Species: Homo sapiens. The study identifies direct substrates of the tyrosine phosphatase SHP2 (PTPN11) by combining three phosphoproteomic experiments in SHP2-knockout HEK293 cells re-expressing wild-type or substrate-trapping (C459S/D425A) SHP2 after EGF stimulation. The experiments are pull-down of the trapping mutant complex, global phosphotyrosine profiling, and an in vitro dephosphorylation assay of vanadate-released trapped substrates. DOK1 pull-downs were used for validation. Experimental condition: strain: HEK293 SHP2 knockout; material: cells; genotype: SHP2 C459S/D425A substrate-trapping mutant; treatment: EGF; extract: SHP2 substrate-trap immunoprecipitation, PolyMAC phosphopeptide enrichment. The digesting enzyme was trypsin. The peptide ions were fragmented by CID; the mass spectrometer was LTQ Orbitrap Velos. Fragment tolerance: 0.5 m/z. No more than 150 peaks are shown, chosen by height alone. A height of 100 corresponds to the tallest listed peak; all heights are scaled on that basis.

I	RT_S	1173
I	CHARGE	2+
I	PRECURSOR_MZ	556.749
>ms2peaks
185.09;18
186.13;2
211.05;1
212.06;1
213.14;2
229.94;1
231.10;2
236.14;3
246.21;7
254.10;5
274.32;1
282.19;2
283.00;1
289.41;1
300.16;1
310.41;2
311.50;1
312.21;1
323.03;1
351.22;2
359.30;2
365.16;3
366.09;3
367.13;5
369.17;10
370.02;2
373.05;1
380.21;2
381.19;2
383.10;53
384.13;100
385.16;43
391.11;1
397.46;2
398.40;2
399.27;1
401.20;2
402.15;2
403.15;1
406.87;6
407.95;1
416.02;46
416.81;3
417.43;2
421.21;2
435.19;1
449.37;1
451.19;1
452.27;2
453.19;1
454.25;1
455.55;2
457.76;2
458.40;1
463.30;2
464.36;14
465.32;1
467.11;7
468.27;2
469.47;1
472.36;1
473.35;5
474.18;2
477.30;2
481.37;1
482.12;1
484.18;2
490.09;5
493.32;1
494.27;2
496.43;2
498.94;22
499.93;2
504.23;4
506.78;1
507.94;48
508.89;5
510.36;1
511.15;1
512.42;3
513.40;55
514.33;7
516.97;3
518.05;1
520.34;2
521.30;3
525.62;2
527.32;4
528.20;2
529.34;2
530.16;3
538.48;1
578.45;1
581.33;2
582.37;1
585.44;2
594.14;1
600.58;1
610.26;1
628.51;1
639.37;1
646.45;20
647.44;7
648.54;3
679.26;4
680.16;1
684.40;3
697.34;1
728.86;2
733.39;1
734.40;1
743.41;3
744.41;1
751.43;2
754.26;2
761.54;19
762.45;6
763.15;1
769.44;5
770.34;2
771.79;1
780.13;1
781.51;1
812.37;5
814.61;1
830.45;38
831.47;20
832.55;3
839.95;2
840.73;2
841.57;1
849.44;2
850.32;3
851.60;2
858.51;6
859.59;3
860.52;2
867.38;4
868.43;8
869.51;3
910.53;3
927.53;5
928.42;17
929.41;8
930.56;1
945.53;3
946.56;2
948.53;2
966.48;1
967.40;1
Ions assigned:
| m/z | ion |
|---|---|
| 246.21 | y2 +VK |
| 359.30 | y3 +L |
| 646.45 | y6 +TEG |
| 761.54 | y7 +D |
| 928.42 | y8 +S[+79.9663] |
| 513.40 | y9(2+) +P |
| 185.09 | b2 +SP |
| 467.11 | b4 +S[+79.9663]D |
| 754.26 | b7 +TEG |
| 867.38 | b8 +L |
| 527.32 | y5-H2O |
| 743.41 | y7-H2O |
| 830.45 | y8-H3PO4 |
| 416.02 | y8-H3PO4(2+) |
| 927.53 | y9-H3PO4 |
| 464.36 | y9-H3PO4(2+) |
| 254.10 | b3-H3PO4 |
| 369.17 | b4-H3PO4 |
| 679.26 | b6-H2O |
| 769.44 | b8-H3PO4 |
| 868.43 | b9-H3PO4 |
| 507.94 | p-H3PO4(2+) |
| 370.02 | b4-H3PO4 iso1 |
| 468.27 | b4 iso1 |
| 647.44 | y6 iso1 |
| 680.16 | b6-H2O iso1 |
| 762.45 | y7 iso1 |
| 770.34 | b8-H3PO4 iso1 |
| 831.47 | y8-H3PO4 iso1 |
| 869.51 | b9-H3PO4 iso1 |
| 929.41 | y8 iso1 |
Rank 1: SPS[+79.9663]DTEGLVK
Confidence in the match: 0.98
Modified residues: phosphorylation on S3 | Intensity explained: 47% | Backbone bonds with an ion: 6 of 9 | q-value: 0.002 | Protein: Myelin protein zero-like protein 1 (MPZL1, O95297) | Location: 219-228 | Protein's organism: Homo sapiens | Observed mass: 1111.483 Da | Order not shown by the fragments: T5-G7, V9-K10